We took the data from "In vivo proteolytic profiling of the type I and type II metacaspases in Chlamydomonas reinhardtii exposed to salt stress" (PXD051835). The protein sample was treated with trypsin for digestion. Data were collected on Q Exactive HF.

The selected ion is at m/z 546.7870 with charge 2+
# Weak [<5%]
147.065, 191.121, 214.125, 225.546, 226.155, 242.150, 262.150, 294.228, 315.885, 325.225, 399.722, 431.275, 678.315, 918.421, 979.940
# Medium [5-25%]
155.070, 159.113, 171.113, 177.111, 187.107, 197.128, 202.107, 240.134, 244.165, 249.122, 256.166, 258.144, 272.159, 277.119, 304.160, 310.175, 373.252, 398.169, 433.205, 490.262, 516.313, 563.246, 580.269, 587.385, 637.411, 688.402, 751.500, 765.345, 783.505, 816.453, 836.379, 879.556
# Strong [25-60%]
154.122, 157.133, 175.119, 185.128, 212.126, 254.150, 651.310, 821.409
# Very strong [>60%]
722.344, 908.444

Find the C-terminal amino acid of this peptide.
Arginine, R.

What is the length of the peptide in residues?
Length: 10 residues.

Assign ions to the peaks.
a2 157.133
internal SV-CO 159.113
internal VA 171.113
y1 175.119
b2 185.128
internal SV 187.107
internal SVA-H2O 240.134
internal VAA 242.150
a3 244.165
internal FE-CO 249.122
b3-H2O 254.150
internal SVA 258.144
b3 272.159
internal FE 277.119
y2 304.160
y3 433.205
y4-NH3 563.246
y4 580.269
y5 651.310
y6 722.344
y7 821.409
y8 908.444

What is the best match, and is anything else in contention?
#1 ALSVAAFEER 0.99

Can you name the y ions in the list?
y1, y2, y3, y4, y5, y6, y7 and y8.

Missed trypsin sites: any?
It has none.

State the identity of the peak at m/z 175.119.
Identity of m/z 175.119: y1 - the last residue (R), charge 1+.